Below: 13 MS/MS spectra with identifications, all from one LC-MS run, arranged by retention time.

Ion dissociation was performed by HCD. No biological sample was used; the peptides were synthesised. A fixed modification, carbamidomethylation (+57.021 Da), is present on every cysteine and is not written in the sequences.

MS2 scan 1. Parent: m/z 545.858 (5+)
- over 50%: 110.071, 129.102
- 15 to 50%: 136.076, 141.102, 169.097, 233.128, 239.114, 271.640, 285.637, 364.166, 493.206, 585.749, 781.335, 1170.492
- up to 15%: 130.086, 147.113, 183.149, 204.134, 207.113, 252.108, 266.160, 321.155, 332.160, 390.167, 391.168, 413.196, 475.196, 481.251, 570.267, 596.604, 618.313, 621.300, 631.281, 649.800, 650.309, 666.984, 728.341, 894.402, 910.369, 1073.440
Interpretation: PAYTHASPIHNTHKPYECKECGK
Confidence: 99%
Modifications: only the fixed ones
Annotation:
110.071 imm(H)
129.102 y1-H2O
130.086 y1-NH3
136.076 imm(Y)
141.102 a2
147.113 y1
169.097 b2
204.134 y2
239.114 internal-TH
252.108 internal-HN
266.160 internal-HK
285.637 b5(2+)
321.155 b6(2+)
332.160 b3
364.166 y3
390.167 internal-PYE
391.168 y6(2+)
413.196 b8(2+)
475.196 y4-H2O
481.251 internal-NTHK
493.206 y4
570.267 b5
585.749 y9(2+)
596.604 y14(3+)
621.300 y5
649.800 y10(2+)
728.341 b7
781.335 y6
894.402 y14(2+)
910.369 y7
1073.440 y8
1170.492 y9

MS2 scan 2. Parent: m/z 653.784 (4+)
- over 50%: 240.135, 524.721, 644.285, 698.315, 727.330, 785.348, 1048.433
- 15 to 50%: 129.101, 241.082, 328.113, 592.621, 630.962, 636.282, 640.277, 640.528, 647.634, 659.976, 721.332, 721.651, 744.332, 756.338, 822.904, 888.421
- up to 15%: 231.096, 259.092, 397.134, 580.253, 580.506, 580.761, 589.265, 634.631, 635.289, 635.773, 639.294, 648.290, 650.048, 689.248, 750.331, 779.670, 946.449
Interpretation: EESSSDSDMGFHESQQNQKSNLK
Confidence: 90%
Modifications: none
Annotation:
129.101 y1-H2O
231.096 a2
241.082 b2-H2O
259.092 b2
328.113 b3-H2O
589.265 y21(4+)
592.621 y15(3+)
630.962 y16(3+)
659.976 y17(3+)
698.315 y18(3+)
727.330 y19(3+)
756.338 y20(3+)
785.348 y21(3+)
822.904 y14(2+)
888.421 y15(2+)

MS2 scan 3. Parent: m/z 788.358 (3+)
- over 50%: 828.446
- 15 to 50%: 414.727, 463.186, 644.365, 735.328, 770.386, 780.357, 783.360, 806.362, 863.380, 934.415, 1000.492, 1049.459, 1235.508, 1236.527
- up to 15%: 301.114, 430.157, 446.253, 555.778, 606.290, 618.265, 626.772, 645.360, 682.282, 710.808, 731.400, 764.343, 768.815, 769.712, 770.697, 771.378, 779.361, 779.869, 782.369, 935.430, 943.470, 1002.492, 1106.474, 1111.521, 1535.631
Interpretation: ARAFCEAGADGEQGDPSPADTIK
Confidence: 99%
Modifications: only the fixed ones
Annotation:
301.114 internal-QGD
414.727 y8(2+)
430.157 internal-DGEQ
446.253 b4
555.778 y11-H2O(2+)
606.290 b5
618.265 b12(2+)
644.365 y6
682.282 b13(2+)
710.808 b14(2+)
731.400 y7
735.328 b6
779.361 y16(2+)
779.869 y16(2+) isotope
782.369 prec-H2O(3+)
806.362 b7
828.446 y8
863.380 b8
934.415 b9
943.470 y9
1000.492 y10
1049.459 b10
1106.474 b11
1111.521 y11-NH3
1235.508 b12
1535.631 b15

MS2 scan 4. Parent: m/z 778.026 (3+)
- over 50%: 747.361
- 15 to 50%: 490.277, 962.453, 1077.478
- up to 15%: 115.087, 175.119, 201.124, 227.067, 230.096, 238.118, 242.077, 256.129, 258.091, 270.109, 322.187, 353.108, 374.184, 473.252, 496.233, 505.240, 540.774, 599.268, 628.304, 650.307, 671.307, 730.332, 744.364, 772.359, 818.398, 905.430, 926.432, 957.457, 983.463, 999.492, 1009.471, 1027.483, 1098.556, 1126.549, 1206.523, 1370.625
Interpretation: GSGPDTRTPGTVEDGSAPCPAFR
Confidence: 99%
Modifications: only the fixed ones
Annotation:
175.119 y1
201.124 internal-TV
230.096 internal-PC-CO
238.118 internal-TPG-H2O
256.129 internal-TPG
258.091 internal-PC
270.109 internal-GPD
322.187 y2
374.184 y6(2+)
473.252 y4-NH3
490.277 y4
505.240 b11-H2O(2+)
599.268 internal-PGTVED
628.304 b13(2+)
650.307 y5
671.307 b7
730.332 y6-NH3
744.364 a8
747.361 y6
772.359 b8
818.398 y7
905.430 y8
926.432 b10
962.453 y9
999.492 a11
1009.471 b11-H2O
1027.483 b11
1077.478 y10
1098.556 a12
1126.549 b12
1206.523 y11
1370.625 b14

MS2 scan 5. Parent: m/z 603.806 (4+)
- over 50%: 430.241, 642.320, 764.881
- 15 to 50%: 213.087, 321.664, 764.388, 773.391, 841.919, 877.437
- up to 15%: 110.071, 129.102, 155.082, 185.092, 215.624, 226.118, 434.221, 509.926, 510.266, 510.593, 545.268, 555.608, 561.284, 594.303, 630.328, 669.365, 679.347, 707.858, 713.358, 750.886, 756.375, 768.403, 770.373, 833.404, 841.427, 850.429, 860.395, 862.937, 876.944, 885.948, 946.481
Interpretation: QASPHLQDVRLEGNPGAPDPASR
Confidence: 90%
Modifications: none
Annotation:
110.071 imm(H)
155.082 internal-PG
185.092 internal-SP
213.087 internal-PD
215.624 y4(2+)
226.118 internal-PGA
321.664 y6(2+)
430.241 y4
434.221 y9(2+)
545.268 y5
642.320 y6
679.347 b12-NH3(2+)
707.858 b13-NH3(2+)
713.358 y7
764.388 b14-H2O(2+)
764.881 b14-NH3(2+)
768.403 y15(2+)
770.373 y8
773.391 b14(2+)
841.427 b16-H2O(2+)
841.919 b16-NH3(2+)
850.429 b16(2+)
860.395 b8-NH3
876.944 b17-H2O(2+)
877.437 b17-NH3(2+)
885.948 b17(2+)
946.481 y18(2+)

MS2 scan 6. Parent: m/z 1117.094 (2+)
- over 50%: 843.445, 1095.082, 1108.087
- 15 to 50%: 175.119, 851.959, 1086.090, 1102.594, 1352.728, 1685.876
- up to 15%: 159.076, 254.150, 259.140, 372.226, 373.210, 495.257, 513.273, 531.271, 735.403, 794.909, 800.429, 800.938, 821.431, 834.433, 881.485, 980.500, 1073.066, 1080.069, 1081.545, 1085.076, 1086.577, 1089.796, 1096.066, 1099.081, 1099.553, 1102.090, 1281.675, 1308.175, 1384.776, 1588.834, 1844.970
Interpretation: ASLTGTPPRASLTGTSSTASLTR
Confidence: 90%
Modifications: none
Annotation:
159.076 b2
175.119 y1
254.150 b3-H2O
259.140 y2-NH3
372.226 y3-NH3
373.210 b4
513.273 b6-H2O
531.271 b6
735.403 y7
794.909 y16-NH3(2+)
843.445 y17-NH3(2+)
851.959 y17(2+)
881.485 b9
980.500 y10
1073.066 y22-NH3(2+)
1081.545 y11
1108.087 prec-H2O(2+)
1281.675 y13
1352.728 y14
1588.834 y16-NH3
1685.876 y17-NH3
1844.970 b20

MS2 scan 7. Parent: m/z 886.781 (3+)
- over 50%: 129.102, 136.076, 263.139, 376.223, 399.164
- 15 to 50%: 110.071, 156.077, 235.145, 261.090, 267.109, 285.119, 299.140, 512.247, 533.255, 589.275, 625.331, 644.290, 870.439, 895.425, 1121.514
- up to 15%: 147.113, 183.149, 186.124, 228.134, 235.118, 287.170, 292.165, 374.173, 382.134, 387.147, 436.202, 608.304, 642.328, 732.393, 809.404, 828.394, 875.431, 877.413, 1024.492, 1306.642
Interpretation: YYKMEIVNPITGKPEPHQPSSDK
Confidence: 90%
Modifications: none
Annotation:
110.071 imm(H)
129.102 y1-H2O
136.076 imm(Y)
147.113 y1
287.170 internal-TGK
299.140 a2
374.173 internal-MEI
387.147 internal-PSSD
436.202 y4
512.247 b8-H2O(2+)
533.255 y5
589.275 internal-PEPHQ
644.290 y6-NH3
809.404 y15(2+)
828.394 b6
877.413 y8-H2O
895.425 y8
1024.492 b8-NH3
1121.514 y10
1306.642 y12

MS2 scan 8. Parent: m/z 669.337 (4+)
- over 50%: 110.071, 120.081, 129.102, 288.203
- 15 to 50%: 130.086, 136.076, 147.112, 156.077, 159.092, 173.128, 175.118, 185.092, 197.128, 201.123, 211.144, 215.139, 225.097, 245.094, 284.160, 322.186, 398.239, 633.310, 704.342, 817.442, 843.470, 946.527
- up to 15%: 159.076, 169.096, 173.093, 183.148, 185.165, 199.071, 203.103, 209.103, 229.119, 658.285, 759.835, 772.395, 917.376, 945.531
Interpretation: TTVISHSYCEHMAIVKLATEDIR
Confidence: 90%
Modifications: only the fixed ones
Annotation:
110.071 imm(H)
136.076 imm(Y)
175.118 y1
185.092 b2-H2O
203.103 b2
284.160 b3-H2O
288.203 y2
633.310 y5
658.285 b11(2+)
817.442 y7
945.531 y8

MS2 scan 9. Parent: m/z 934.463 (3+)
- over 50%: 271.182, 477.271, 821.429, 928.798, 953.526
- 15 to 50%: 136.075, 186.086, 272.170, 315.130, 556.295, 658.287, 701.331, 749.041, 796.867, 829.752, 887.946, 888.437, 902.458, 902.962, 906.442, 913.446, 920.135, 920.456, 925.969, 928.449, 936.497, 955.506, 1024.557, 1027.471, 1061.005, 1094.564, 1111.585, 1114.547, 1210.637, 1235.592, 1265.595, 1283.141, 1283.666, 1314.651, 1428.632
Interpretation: GQELENRAEQCLYVSAPWELRPR
Confidence: 90%
Modifications: only the fixed ones
Annotation:
136.075 imm(Y)
186.086 b2
271.182 y4(2+)
272.170 y2
315.130 b3
477.271 y7(2+)
556.295 y9(2+)
658.287 b11(2+)
829.752 y20(3+)
887.946 y14(2+)
928.449 prec-H2O(3+)
928.798 prec-NH3(3+)
936.497 y7-NH3
953.526 y7
1024.557 y8
1027.471 b9
1094.564 y9-NH3
1111.585 y9
1114.547 y18-NH3(2+)
1210.637 y10
1235.592 y20-NH3(2+)
1265.595 b21(2+)
1428.632 b12

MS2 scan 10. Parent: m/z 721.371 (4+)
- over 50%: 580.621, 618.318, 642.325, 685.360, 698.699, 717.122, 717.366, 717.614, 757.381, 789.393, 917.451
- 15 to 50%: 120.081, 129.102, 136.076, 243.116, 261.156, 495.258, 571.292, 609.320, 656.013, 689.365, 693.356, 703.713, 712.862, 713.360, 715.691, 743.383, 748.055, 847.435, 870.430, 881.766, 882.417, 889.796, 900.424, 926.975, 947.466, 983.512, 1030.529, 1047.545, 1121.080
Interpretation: NTKLYQQLSHYHPEILQFFYANK
Confidence: 90%
Modifications: none
Annotation:
120.081 imm(F)
129.102 y1-H2O
136.076 imm(Y)
261.156 y2
495.258 y4
580.621 b14(3+)
618.318 b15(3+)
642.325 y5
656.013 b16(3+)
685.360 y11(2+)
698.699 b17(3+)
717.122 prec-NH3(4+)
757.381 b12(2+)
789.393 y6
870.430 b14(2+)
889.796 y21(3+)
900.424 y7-NH3
917.451 y7
926.975 b15(2+)
947.466 y15(2+)
983.512 b16(2+)
1030.529 y8
1047.545 b17(2+)
1121.080 b18(2+)

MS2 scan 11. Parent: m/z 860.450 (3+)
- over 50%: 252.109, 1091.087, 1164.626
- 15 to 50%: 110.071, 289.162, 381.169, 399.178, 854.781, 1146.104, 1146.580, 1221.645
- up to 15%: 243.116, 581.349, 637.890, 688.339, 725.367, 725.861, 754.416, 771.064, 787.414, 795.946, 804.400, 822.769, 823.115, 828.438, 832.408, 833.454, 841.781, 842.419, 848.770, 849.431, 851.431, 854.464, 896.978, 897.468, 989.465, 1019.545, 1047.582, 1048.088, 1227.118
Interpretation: HNFPALVRLLINSDSDVNAVDNR
Confidence: 90%
Modifications: none
Annotation:
110.071 imm(H)
252.109 b2
289.162 y2
381.169 b3-H2O
399.178 b3
581.349 b10(2+)
637.890 b11(2+)
688.339 y6
787.414 y7
795.946 b14(2+)
854.781 prec-NH3(3+)
896.978 b16(2+)
989.465 y9
1091.087 y20(2+)
1146.104 b21(2+)
1164.626 y21(2+)
1221.645 y22(2+)

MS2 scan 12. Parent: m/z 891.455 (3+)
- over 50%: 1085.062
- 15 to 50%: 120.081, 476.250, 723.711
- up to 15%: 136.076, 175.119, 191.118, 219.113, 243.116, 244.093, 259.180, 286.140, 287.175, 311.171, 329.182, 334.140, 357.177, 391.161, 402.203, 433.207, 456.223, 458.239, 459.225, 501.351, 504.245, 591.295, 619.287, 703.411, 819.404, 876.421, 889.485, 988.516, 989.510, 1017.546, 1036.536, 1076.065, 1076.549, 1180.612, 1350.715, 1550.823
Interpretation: FADGLPPFNYSLGLYQWSDKVVR
Confidence: 99%
Modifications: none
Annotation:
120.081 imm(F)
136.076 imm(Y)
175.119 y1
191.118 a2
219.113 b2
244.093 internal-ADG
286.140 internal-DGL
334.140 b3
357.177 internal-ADGL
391.161 b4
456.223 internal-PPFN
476.250 a5
501.351 y4
504.245 b5
591.295 internal-LYQW
619.287 internal-PPFNY
703.411 y6
889.485 y7
1017.546 y8
1036.536 y17(2+)
1076.549 y18-NH3(2+)
1085.062 y18(2+)
1180.612 y9
1350.715 y11
1550.823 y13

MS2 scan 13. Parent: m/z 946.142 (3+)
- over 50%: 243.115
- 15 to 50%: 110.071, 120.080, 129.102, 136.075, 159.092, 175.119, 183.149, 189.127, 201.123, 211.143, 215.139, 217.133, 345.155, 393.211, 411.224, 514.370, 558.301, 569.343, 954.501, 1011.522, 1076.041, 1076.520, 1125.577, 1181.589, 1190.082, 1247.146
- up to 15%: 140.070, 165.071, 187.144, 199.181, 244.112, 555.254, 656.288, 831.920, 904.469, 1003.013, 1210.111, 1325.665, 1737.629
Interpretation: WGTIEVENTTHCEFAYLRDLLIR
Confidence: 90%
Modifications: only the fixed ones
Annotation:
110.071 imm(H)
120.080 imm(F)
136.075 imm(Y)
159.092 imm(W)
175.119 y1
187.144 internal-TI-CO
215.139 internal-TI
244.112 b2
345.155 b3
514.370 y4
954.501 y15(2+)
1003.013 y16-NH3(2+)
1011.522 y16(2+)
1076.041 y17(2+)
1125.577 y18(2+)
1181.589 y19-NH3(2+)
1190.082 y19(2+)
1325.665 y22(2+)